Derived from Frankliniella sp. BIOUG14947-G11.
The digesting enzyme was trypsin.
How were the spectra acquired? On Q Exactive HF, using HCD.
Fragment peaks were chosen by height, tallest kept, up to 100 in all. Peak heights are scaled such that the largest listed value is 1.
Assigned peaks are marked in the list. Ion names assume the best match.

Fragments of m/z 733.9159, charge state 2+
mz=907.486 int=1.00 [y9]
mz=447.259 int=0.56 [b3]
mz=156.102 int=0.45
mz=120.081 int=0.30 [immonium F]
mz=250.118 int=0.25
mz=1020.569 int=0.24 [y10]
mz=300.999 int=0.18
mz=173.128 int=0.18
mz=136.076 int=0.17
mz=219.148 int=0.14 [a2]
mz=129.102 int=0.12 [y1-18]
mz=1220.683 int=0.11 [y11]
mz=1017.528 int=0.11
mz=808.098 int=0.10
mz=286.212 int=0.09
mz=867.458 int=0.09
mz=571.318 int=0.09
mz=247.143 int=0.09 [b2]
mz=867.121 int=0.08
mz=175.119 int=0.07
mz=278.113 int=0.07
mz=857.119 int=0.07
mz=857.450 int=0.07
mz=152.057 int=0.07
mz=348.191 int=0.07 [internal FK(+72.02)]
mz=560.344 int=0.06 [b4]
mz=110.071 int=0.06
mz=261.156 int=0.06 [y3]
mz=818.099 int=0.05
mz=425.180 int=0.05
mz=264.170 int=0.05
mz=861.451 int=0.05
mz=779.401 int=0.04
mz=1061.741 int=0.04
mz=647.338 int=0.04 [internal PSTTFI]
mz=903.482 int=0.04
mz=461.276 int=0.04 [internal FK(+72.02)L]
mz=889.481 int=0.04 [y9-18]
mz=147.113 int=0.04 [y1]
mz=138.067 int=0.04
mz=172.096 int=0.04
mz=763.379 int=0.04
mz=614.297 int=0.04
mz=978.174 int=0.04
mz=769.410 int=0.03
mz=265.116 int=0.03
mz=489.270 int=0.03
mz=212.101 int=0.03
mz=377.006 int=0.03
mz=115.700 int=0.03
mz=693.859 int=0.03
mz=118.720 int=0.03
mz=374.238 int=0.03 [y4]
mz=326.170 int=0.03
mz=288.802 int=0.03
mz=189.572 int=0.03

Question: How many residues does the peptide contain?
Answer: 13 residues in total.

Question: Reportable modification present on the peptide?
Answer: Yes, the peptide bears lactylation on K3.

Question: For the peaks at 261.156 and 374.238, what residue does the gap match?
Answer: The residue matching the gap of 113.082 is leucine or isoleucine (L/I), residue mass 113.084.

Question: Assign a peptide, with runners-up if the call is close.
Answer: VFK(+72.02)LPSTTFIGGK - 90%